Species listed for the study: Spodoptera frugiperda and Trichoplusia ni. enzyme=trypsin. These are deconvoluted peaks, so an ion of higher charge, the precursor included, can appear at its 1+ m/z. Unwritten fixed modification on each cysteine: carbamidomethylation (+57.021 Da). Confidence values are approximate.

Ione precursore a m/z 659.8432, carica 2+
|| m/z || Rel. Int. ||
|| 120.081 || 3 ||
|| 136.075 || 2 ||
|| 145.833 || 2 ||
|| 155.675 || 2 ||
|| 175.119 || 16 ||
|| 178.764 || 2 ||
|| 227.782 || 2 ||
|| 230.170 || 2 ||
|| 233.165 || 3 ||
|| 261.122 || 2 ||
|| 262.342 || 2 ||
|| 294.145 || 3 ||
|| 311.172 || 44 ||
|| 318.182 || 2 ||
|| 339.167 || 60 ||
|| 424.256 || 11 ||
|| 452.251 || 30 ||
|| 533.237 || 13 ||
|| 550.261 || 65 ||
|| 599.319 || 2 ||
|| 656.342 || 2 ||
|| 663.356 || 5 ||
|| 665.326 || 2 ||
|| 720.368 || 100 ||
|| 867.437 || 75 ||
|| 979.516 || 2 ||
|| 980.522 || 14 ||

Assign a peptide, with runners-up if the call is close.
[Gln->pyro-Glu]-QNILFGLPYDR
Estimated confidence: very high
Other possibilities: n/a

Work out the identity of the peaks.
m/z 720.368: y6
m/z 867.437: y7
m/z 550.261: y4
m/z 339.167: b3
m/z 311.172: a3
m/z 452.251: b4
m/z 175.119: y1
m/z 980.522: y8
m/z 533.237: y4-NH3
m/z 424.256: a4
m/z 120.081: F immonium
m/z 656.342: b6
m/z 599.319: b5
m/z 136.075: Y immonium
m/z 318.182: internal LFG
m/z 261.122: internal PY